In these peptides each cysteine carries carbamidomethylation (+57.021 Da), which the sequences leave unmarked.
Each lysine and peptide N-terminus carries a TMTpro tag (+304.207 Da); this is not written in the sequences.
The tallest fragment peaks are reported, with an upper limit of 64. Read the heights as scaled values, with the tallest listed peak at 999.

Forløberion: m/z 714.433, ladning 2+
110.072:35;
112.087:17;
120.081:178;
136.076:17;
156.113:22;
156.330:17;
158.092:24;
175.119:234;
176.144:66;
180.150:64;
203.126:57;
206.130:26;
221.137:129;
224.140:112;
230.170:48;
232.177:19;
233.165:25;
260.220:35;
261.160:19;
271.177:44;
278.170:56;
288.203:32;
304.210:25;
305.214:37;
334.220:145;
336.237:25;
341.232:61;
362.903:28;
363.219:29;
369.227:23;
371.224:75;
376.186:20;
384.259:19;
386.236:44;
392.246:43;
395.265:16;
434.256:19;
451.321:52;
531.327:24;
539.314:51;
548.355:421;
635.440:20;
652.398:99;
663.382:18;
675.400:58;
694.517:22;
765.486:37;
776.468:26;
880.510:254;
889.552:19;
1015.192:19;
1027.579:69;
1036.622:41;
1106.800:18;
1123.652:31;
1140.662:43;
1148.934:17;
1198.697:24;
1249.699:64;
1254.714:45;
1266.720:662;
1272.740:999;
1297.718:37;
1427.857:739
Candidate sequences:
  SFLLDFLLR | near certain, 99%
Elemental formula: C63[13C]7H111N13[15N]2O16
Monoisotopic mass: 1426.8509 Da
Backbone bonds with an ion: 8 of 8
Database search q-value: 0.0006
Source protein: LOW QUALITY PROTEIN: atlastin-3-like (LOC103057625, A0A9F2WL03)
Residues: 56-64
Organism: Python bivittatus
Precursor neutral mass: 1426.851 Da
Order not shown by the fragments: none
Peak assignments: {"y1": 175.119, "y2": 288.203, "y4": 548.355, "y5": 663.382, "y6": 776.468, "y7": 889.552, "y8": 1036.622, "b1": 392.246, "b2": 539.314, "b3": 652.398, "b4": 765.486, "b5": 880.510, "b6": 1027.579, "b7": 1140.662, "y1-NH3": 158.092, "y2-NH3": 271.177, "y3-NH3": 384.259, "y4-NH3": 531.327, "precursor": 1427.857, "int LDF": 376.186, "immonium R-NH3": 112.087, "immonium F": 120.081, "cleaved tag": 305.214}

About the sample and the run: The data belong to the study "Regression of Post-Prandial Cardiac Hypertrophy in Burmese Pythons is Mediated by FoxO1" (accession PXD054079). This one is from Python bivittatus. Conditions of this sample: material: heart ventricle tissue; mixed: pooled feeding timepoints (TMT multiplex). The proteins had been digested by trypsin. Data acquired on Q Exactive HF-X. Multiply charged fragments may be listed at their singly charged m/z, since the data were charge-deconvoluted.